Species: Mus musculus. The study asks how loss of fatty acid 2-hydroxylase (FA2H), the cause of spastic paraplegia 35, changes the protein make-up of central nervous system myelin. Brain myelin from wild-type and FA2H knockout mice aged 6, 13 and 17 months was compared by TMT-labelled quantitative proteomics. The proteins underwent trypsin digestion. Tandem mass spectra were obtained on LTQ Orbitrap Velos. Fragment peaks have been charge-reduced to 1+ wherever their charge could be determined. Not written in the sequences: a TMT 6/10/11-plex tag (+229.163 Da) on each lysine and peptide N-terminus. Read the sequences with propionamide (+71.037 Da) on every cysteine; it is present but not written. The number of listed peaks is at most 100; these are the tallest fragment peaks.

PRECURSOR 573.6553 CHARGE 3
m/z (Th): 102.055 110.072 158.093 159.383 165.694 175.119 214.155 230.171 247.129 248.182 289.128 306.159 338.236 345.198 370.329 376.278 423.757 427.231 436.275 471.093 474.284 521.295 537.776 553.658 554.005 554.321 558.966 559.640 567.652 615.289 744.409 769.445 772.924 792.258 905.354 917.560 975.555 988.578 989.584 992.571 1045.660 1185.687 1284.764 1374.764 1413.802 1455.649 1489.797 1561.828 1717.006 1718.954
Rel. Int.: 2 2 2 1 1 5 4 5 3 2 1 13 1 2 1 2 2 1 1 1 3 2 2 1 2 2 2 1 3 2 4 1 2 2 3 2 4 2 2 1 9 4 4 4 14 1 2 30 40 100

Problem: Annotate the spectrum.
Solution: 1718.954 prec; 1413.802 b9; 306.159 y2; 175.119 y1; 230.171 tag ion; 1185.687 b7; 1284.764 b8; 744.409 y6; 975.555 b5; 1374.764 y10; 567.652 prec-18^3+; 772.924 b10^2+; 345.198 b1; 102.055 imm(E); 423.757 b4^2+; 158.093 y1-17

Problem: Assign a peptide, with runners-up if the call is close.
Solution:
  DGSKEPIVEMR (0.99)

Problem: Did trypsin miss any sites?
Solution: Yes; the enzyme missed 1, after K4.

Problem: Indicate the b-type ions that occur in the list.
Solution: b1, b4, b5, b7, b8, b9 and b10.

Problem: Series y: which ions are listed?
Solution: y1, y2, y6 and y10.

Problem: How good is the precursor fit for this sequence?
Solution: Compared with the calculated m/z (573.6552), the error amounts to +0.1 ppm.